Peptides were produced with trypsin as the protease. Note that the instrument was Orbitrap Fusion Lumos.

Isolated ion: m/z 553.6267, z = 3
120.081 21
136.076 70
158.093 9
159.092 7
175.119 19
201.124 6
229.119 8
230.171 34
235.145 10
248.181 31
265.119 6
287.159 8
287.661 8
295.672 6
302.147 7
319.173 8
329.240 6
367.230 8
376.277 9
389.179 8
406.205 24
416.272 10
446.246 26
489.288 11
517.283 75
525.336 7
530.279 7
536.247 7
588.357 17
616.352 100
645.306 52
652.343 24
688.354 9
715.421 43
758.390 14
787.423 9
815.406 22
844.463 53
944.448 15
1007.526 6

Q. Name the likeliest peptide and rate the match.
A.
- [+229.1629]-SEAVVEYVFSGSR (0.99)

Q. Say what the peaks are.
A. 120.081 -> imm(F), 136.076 -> imm(Y), 158.093 -> y1-NH3, 175.119 -> y1, 201.124 -> int. VE-CO, 229.119 -> int. VE, 230.171 -> whole tag, 302.147 -> y3-NH3, 319.173 -> y3, 389.179 -> y4-NH3, 406.205 -> y4, 446.246 -> b2, 489.288 -> a3, 517.283 -> b3, 536.247 -> y5-NH3, 588.357 -> a4, 616.352 -> b4, 652.343 -> y6, 715.421 -> b5, 815.406 -> y7, 844.463 -> b6, 944.448 -> y8, 1007.526 -> b7